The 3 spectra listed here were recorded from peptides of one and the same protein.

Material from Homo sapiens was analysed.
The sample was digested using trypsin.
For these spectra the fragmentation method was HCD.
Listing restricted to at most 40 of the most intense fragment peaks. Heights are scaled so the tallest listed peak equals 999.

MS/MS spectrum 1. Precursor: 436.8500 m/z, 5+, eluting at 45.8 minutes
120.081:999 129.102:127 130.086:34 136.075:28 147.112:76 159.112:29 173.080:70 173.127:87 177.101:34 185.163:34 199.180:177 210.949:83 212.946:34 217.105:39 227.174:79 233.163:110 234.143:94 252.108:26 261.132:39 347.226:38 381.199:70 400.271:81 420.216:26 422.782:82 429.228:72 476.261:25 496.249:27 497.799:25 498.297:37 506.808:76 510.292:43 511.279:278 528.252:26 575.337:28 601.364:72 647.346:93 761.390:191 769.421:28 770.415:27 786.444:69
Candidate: LLKKSASVQGFFLNHYLSK
How sure: 0.99
Explained peaks: Imm-F = 120.081, y8^2 = 511.279, y6 = 761.390, a2 = 199.180, y1-H2O = 129.102, y2 = 234.143, y5 = 647.346, b2 = 227.174, y1 = 147.112, b10^2 = 506.808, y7-NH3^2 = 429.228, y6^2 = 381.199, y4 = 510.292, y3 = 347.226, b10-NH3^2 = 498.297, y1-NH3 = 130.086, Imm-Y = 136.075, int. LNHY = 528.252, int. NH = 252.108, b10-H2O^2 = 497.799

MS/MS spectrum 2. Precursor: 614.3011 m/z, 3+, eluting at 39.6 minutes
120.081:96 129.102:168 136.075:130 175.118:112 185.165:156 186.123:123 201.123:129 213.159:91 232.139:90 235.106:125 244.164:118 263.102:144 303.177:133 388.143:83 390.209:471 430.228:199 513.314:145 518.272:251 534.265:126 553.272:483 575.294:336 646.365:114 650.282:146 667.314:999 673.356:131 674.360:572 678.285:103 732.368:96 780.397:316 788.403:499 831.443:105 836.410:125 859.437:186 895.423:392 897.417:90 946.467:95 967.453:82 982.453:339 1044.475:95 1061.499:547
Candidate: N[+0.9840]RFVGVNASDINYSAGR
How sure: 0.99
Explained peaks: y6 = 667.314, b6 = 674.360, b10 = 1061.499, b7 = 788.403, y5 = 553.272, y4 = 390.209, y8 = 895.423, y9 = 982.453, b5 = 575.294, y7 = 780.397, b4 = 518.272, b8^2 = 430.228, b8 = 859.437, y6-NH3 = 650.282, y3 = 303.177, Imm-Y = 136.075, a6 = 646.365, y1 = 175.118, a8 = 831.443, Imm-F = 120.081, b10-NH3 = 1044.475, b9 = 946.467, y2 = 232.139, int. NASD = 388.143

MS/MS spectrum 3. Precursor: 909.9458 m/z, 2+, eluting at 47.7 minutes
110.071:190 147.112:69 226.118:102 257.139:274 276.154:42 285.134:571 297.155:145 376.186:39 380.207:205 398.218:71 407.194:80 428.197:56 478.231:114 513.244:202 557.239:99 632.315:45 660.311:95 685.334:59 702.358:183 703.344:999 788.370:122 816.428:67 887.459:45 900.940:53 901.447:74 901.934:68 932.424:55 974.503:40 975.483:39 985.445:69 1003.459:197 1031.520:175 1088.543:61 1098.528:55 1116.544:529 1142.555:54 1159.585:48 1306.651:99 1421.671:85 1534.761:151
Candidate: HFLDFQGSAIPQAMQ[+0.9840]K
How sure: 0.99
Explained peaks: y6 = 703.344, b2 = 285.134, b10 = 1116.544, a2 = 257.139, b3-H2O = 380.207, b4 = 513.244, b9 = 1003.459, Imm-H = 110.071, y10 = 1031.520, y14 = 1534.761, int. PQA = 297.155, b6 = 788.370, y4 = 478.231, int. PQ = 226.118, y12 = 1306.651, int. PQAMQ[+0.9840] = 557.239, b5 = 660.311, y13 = 1421.671, y3 = 407.194, precursor-H2O^2 13C = 901.447, b3 = 398.218, b9-H2O = 985.445, y1 = 147.112, y7 = 816.428, a10 = 1088.543, int. PQAM = 428.197, b10-H2O = 1098.528, b8 = 932.424, y11-NH3 = 1142.555, precursor-H2O^2 = 900.940, y11 = 1159.585, y8 = 887.459, a5 = 632.315, y2 = 276.154, y9 = 974.503, int. FLD = 376.186

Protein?
Prostaglandin reductase 3 (PTGR3, Q8N4Q0).

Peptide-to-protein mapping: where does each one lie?
HFLDFQGSAIPQAMQK (20-35), NRFVGVNASDINYSAGR (69-85), LLKKSASVQGFFLNHYLSK (293-311).

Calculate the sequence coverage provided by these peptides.
52 of 377 residues covered (14%).